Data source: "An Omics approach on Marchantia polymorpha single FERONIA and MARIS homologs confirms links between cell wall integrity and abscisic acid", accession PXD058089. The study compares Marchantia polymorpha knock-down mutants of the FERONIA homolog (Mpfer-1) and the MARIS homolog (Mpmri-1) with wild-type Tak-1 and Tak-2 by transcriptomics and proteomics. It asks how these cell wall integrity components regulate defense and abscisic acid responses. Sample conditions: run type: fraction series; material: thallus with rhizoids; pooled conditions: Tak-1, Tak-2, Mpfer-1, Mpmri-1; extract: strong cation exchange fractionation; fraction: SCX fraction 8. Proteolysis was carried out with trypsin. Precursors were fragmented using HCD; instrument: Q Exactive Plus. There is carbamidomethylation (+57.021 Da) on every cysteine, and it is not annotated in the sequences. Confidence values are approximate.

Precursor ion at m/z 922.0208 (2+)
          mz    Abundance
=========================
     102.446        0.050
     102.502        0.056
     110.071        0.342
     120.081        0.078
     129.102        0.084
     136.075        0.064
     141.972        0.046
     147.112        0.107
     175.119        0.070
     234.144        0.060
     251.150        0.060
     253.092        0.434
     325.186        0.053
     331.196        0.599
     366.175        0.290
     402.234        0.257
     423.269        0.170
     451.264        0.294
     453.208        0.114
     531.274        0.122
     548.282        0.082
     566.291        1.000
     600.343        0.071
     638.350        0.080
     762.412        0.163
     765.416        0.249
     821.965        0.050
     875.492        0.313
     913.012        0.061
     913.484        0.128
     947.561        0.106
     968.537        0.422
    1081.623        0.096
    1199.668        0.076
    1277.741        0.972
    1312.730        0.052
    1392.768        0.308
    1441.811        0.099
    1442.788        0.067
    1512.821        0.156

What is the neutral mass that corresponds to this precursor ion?
A neutral mass of 1842.027 Da follows from (m/z − 1.00728) × 2.

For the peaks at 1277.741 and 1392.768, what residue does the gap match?
It works out to 115.027, which fits aspartate (D) (residue mass 115.027).

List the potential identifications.
LSLHDPVLPLNIEAPSK (confidence 0.99)

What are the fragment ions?
b5	566.29
y12	1277.74
y3	331.20
HD internal	253.09
y9	968.54
imm H	110.07
b8	875.49
y13	1392.77
b4	451.26
LHD internal	366.18
y4	402.23
y14++	765.42
a4	423.27
b7	762.41
b14	1512.82
y5	531.27
SLHD internal	453.21
y1	147.11
b13	1441.81
y10	1081.62
y1-H2O	129.10
b5-H2O	548.28
PLNIEA internal	638.35
b11	1199.67
b11++	600.34
precursor-H2O++	913.01
LH internal	251.15
y2	234.14
PLN internal	325.19
y15++	821.97

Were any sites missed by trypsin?
The peptide contains none.

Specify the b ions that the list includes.
b4, b5, b7, b8, b11, b13 and b14.